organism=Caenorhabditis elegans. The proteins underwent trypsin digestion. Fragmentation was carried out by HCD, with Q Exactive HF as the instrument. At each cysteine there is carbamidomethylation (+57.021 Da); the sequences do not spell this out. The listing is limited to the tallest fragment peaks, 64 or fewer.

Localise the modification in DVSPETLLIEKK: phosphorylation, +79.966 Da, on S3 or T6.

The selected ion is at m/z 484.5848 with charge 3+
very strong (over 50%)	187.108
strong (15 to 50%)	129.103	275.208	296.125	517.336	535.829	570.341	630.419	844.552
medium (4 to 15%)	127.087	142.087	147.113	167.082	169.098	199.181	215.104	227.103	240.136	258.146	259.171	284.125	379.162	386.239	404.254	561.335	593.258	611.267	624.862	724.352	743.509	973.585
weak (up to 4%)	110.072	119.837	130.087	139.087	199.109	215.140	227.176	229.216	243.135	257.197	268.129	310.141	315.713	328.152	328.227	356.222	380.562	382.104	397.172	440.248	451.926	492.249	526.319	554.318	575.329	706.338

S3 carries the modification: DVS(ph)PETLLIEKK. Ion evidence (y9^2 at 535.829, y7 at 844.552 and y8 at 973.585) fits S3, not T6.

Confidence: secure, 99%
Assignments:
- y1-H2O, 129.103
- y1-NH3, 130.087
- y1, 147.113
- a2, 187.108
- int(PE-CO), 199.109
- int(LL-CO), 199.181
- b2, 215.104
- int(TL), 215.140
- int(PE), 227.103
- int(LL), 227.176
- int(EK-H2O), 240.136
- int(IE), 243.135
- y2-H2O, 257.197
- int(EK), 258.146
- y4^2, 259.171
- y2, 275.208
- b3-H3PO4, 284.125
- int(PET-H2O), 310.141
- y5^2, 315.713
- int(PET), 328.152
- int(LIE), 356.222
- b3, 382.104
- y3-H2O, 386.239
- y3, 404.254
- prec-H3PO4^3, 451.926
- y4, 517.336
- y9^2, 535.829
- int(PETLL), 554.318
- y10-H3PO4^2, 570.341
- b6-H3PO4, 611.267
- y5, 630.419
- b7-H3PO4, 724.352
- y6, 743.509
- y7, 844.552
- y8, 973.585